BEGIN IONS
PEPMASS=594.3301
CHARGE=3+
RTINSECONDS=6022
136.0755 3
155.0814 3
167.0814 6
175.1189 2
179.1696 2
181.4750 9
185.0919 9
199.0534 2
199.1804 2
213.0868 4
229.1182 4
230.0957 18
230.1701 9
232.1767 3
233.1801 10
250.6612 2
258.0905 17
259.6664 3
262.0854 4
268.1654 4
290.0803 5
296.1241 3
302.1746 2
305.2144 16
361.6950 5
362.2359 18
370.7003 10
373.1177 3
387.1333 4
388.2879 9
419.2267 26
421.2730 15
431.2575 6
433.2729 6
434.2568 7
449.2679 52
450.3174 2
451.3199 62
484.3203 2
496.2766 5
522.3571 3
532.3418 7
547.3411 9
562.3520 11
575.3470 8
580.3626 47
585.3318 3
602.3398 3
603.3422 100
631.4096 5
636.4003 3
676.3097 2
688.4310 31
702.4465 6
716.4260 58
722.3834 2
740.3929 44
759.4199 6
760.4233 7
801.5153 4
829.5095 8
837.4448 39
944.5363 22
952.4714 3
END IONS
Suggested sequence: [TMTpro]-GSPGLLDPC[Carbamidomethyl]EK[TMTpro] (confident)
PTMs: a TMTpro tag on the N-terminus, carbamidomethylation on C9 and a TMTpro tag on K11; Formula: C65[13C]14H131N15[15N]4O24S; Calculated monoisotopic mass: 1779.9686 Da; Intensity explained: 84%; Bond coverage: 9 of 10; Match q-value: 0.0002; Order not shown by the fragments: P3-G4
Fragment annotation:
155.08 int. PG
167.08 int. SP-18
185.09 int. SP
213.09 int. DP
229.12 int. LD
230.10 int. PC[Carbamidomethyl]-28
258.09 int. PC[Carbamidomethyl]
262.09 int. C[Carbamidomethyl]E-28
268.17 int. PGL
290.08 int. C[Carbamidomethyl]E
305.21 tag ion
361.70 y3-18^2
362.24 b1
370.70 y3^2
373.12 int. DPC[Carbamidomethyl]
387.13 int. PC[Carbamidomethyl]E
419.23 y4^2
421.27 a2
431.26 b2-18
449.27 b2
451.32 y1
496.28 int. PGLLD
562.35 y2-18
575.35 a4
580.36 y2
585.33 b4-18
603.34 b4
688.43 a5
716.43 b5
722.38 y3-18
740.39 y3
801.52 a6
829.51 b6
837.44 y4
944.54 b7
952.47 y5

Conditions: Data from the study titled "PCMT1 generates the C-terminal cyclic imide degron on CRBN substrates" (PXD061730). The study's record names Homo sapiens and Mus musculus. Digest: trypsin. Fragmentation was carried out by HCD, with Orbitrap Eclipse as the instrument.